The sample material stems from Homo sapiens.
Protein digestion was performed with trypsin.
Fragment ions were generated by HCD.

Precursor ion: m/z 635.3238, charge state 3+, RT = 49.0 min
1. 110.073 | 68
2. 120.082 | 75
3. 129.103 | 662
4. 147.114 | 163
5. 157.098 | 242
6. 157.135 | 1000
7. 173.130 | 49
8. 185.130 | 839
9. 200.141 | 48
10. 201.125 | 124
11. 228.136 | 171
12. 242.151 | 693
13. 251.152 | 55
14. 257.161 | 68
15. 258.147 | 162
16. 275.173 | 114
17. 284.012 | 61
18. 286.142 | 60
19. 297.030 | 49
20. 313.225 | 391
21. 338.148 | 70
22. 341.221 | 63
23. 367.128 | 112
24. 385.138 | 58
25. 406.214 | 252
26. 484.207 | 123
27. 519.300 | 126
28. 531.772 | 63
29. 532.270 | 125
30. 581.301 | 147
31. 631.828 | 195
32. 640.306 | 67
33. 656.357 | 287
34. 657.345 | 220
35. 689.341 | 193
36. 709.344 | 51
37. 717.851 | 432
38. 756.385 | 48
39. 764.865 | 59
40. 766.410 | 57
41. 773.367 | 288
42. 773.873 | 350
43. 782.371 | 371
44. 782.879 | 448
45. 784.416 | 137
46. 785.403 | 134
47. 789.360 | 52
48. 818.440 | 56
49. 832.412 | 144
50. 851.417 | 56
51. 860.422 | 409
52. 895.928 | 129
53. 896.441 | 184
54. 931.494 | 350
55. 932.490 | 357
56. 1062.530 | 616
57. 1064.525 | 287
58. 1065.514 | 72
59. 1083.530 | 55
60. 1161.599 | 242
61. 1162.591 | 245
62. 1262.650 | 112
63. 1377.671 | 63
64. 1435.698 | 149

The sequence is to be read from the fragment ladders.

The precursor ion (m/z 635.3238, charge 3+) has a neutral mass of 1902.950 Da.

Stepping through the y ions from the C-terminus, beginning from water plus a proton (19.018):
y1 147.114: +128.096 = K
y2 275.173: +128.059 = Q
y3 406.214: +131.041 = M
y4 519.300: +113.086 = L/I
y5 656.357: +137.057 = H
y6 784.416: +128.059 = Q
y7 931.494: +147.078 = F
y8 1062.530: +131.036 = M
y9 1161.599: +99.069 = V
y10 1262.650: +101.051 = T
y11 1377.671: +115.021 = tentatively D
Interval from the last y ion to the full peptide (MH+): 526.29 = a gap, not read here

Stepping through the b ions from the N-terminus, beginning from a proton (1.007):
b2 185.130: +184.123 = possibly A + L/I (order not shown)
b3 242.151: +57.021 = G
b4 341.221: +99.070 = V

Joining the ladders at b 341.221 and y 1377.671: 186.07 = possibly W, or A + D, or E + G (order not shown)

Combined: (184.123 Da)GV(186.07 Da)(115.021 Da)TVMFQHLMQK. These steps give only the mass of each gap. Leu and Ile weigh the same, so both are written L.

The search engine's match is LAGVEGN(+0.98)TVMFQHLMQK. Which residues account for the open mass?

184.123 Da is LA, whose residues add up to 184.121.
186.07 Da is EG, whose residues add up to 186.064.
115.021 Da is N(+0.98), whose residues add up to 115.027.
The whole peptide comes to 1902.933 Da, against 1902.950 measured.

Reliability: confident
Assignments:
110.073,Imm-H
120.082,Imm-F
129.103,y1-H2O
147.114,y1
157.098,GV internal
157.135,a2
173.130,TV-CO internal
185.130,b2
201.125,TV internal
228.136,AGV internal
242.151,b3
251.152,HL internal
257.161,y2-H2O
258.147,y2-NH3
275.173,y2
286.142,GVE internal
313.225,a4
341.221,b4
406.214,y3
519.300,y4
531.772,y8²⁺
581.301,y9²⁺
631.828,y10²⁺
656.357,y5
689.341,y11²⁺
709.344,y12-NH3²⁺
717.851,y12²⁺
773.367,y13-H2O²⁺
773.873,y13-H2O²⁺ iso1
782.371,y13²⁺
782.879,y13²⁺ iso1
784.416,y6
851.417,y15-H2O²⁺
860.422,y15²⁺
895.928,y16²⁺
931.494,y7
932.490,y7 iso1
1062.530,y8
1161.599,y9
1262.650,y10
1377.671,y11